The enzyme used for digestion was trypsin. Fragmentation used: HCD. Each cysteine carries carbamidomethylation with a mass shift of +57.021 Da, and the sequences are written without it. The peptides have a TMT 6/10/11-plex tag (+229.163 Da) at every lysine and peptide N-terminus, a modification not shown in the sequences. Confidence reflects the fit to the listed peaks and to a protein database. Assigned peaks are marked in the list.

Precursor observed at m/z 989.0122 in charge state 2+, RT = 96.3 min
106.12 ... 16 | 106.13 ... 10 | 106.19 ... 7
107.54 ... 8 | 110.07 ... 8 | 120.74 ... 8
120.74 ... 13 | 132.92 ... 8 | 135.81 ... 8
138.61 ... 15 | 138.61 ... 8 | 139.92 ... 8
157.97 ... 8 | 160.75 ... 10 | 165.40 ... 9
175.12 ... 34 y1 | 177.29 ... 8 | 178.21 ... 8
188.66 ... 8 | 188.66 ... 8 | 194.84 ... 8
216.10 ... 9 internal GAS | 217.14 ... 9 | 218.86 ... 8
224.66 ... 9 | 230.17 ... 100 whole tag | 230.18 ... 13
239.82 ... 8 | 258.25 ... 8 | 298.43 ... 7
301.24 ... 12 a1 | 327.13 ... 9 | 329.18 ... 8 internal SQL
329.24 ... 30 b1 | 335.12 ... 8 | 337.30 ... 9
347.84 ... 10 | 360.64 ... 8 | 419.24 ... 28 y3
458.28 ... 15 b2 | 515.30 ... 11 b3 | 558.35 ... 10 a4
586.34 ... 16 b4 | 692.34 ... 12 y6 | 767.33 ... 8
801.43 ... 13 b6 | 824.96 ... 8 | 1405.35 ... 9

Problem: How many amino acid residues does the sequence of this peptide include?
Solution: Length: 16 residues.

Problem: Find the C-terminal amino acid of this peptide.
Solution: R = arginine.

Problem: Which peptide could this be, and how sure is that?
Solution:
- VEGASQLLEEASDMLR: confident

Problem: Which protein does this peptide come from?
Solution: Vinculin (Vinc, O46037), residues 80 to 95.

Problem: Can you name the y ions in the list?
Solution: y1, y3 and y6.

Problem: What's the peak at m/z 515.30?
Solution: The ion at m/z 515.30 is b3, corresponding to the first 3 residues (VEG), charge 1+.